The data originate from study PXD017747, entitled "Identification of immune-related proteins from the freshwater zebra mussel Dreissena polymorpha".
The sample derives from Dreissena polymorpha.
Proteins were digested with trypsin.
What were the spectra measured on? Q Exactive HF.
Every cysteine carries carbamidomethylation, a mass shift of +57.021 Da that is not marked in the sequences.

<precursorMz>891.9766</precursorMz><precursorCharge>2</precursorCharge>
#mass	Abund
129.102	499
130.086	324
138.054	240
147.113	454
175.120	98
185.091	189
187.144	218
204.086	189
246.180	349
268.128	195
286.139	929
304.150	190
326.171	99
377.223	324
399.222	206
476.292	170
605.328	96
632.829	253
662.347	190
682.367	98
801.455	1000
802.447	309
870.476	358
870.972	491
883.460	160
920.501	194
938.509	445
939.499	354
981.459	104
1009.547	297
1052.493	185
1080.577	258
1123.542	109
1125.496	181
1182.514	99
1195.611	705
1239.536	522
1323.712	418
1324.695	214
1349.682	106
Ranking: no peptide assigned
Precursor neutral mass: 1781.939 Da